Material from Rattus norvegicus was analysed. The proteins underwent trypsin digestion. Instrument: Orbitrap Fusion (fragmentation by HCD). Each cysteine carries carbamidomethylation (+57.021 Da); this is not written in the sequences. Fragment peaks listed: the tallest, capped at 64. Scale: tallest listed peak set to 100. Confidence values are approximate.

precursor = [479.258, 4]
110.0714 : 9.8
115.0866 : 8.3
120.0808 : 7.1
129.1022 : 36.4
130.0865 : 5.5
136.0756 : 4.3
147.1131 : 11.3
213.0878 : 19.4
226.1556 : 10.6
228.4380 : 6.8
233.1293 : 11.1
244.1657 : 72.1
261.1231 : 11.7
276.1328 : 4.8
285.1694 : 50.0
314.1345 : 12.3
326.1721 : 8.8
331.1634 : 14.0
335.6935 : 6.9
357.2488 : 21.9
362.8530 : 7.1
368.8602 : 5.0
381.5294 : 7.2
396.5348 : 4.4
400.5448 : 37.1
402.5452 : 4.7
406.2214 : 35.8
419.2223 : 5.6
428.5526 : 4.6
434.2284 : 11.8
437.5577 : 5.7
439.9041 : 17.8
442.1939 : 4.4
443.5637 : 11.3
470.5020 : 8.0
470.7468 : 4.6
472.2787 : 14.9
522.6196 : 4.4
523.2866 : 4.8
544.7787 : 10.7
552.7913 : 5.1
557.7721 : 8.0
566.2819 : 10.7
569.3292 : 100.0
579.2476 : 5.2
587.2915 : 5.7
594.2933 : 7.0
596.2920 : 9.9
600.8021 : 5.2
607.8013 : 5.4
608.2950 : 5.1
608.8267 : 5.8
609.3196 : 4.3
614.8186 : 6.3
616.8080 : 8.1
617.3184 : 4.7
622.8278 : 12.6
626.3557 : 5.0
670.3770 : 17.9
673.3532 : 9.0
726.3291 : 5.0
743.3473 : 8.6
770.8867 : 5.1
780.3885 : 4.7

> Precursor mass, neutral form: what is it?
1913.003 Da, where the mass equals 4 times (m/z − 1.00728).

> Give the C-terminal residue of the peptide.
Lysine [K].

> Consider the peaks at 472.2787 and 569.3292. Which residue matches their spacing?
gap=97.0505; residue=proline (P); residue mass=97.0528

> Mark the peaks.
- 147.11: y(1) +K
- 244.17: y(2) +P
- 357.25: y(3) +L
- 472.28: y(4) +D
- 569.33: y(5) +P
- 285.17: y(5)(2+)
- 670.38: y(6) +T
- 335.69: y(6)(2+)
- 331.16: b(3) +KSD
- 743.35: b(6) +QHF
- 566.28: b(9)(2+) +KPY
- 622.83: b(10)(2+) +L
- 673.35: b(11)(2+) +T
- 129.10: y(1)-H2O
- 130.09: y(1)-NH3
- 226.16: y(2)-H2O
- 314.13: b(3)-NH3
- 442.19: b(4)-NH3
- 579.25: b(5)-NH3
- 726.33: b(6)-NH3
- 557.77: b(9)-NH3(2+)
- 770.89: b(13)-NH3(2+)
- 213.09: int(PD)
- 233.13: int(PY-CO)
- 261.12: int(PY)
- 326.17: int(PDL)
- 110.07: imm. H
- 120.08: imm. F
- 136.08: imm. Y

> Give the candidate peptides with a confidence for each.
KSDQHFKPYLTPDLPK
Conf.: 0.99
Other possibilities: none close

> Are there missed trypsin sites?
Cleavage was missed after K1, for a total of 1.

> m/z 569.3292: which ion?
That peak, m/z 569.3292, is y(5): the last 5 residues (PDLPK), charge 1+.